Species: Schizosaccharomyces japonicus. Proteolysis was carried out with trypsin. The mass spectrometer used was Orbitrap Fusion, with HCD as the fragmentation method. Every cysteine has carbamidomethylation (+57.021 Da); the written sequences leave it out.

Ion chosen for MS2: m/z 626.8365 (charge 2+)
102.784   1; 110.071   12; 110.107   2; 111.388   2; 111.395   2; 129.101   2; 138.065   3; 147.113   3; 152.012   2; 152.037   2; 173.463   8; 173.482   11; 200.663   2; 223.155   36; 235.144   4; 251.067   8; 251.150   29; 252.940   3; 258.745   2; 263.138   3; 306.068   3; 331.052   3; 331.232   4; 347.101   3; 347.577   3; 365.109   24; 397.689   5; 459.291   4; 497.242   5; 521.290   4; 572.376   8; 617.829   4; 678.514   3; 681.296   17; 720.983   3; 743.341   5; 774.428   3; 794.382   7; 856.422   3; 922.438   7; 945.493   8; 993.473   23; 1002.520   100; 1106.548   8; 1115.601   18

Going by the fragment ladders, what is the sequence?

Charge 2+ and m/z 626.8365 put the neutral mass of the precursor at 1251.658 Da.

The y ladder begins at 19.018 (water plus a proton) and is read from the C-terminus:
y1 147.113: +128.095 = K
y3 331.232: +184.119 = a gap, perhaps A + L/I
y4 459.291: +128.059 = Q
y5 572.376: +113.085 = L/I
y7 774.428: +202.052 = a gap, perhaps D + S
y9 945.493: +171.065 = a gap, perhaps G + N
y10 1002.520: +57.027 = G
y11 1115.601: +113.081 = L/I
The whole peptide (MH+) lies 137.06 above the last y ion, matching H

The b series is read from the N-terminus and starts from a proton (1.007):
b2 251.150: +250.143 = a gap, perhaps H + L/I
b? 681.296: +430.146 = residues not identified by this step
b? 794.382: +113.086 = L/I
b? 922.438: +128.056 = Q
b? 993.473: +71.035 = A
b? 1106.548: +113.075 = L/I
From: last b ion; to: whole peptide (MH+ - H2O); difference: 128.11 = K

Reading, N- to C-terminus: HLG{171.065}{202.052}LQALK (unresolved stretches are given as masses). L stands for leucine or isoleucine, which have the same mass.

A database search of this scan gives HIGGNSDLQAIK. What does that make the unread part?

The gap of 171.065 is GN, calculated 171.064.
The gap of 202.052 is SD, calculated 202.059.
Calculated mass 1251.657 Da; observed 1251.658 Da.

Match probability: 0.99
Ion assignments:
mz,ion
1002.520,y10
223.155,a2
251.150,b2
993.473,b10
1115.601,y11
681.296,b7
110.071,immonium H
1106.548,b11
945.493,y9
572.376,y5
794.382,b8
922.438,b9
397.689,b8(2+)
497.242,b10(2+)
331.232,y3
459.291,y4
617.829,p-H2O(2+)
774.428,y7
147.113,y1
129.101,y1-H2O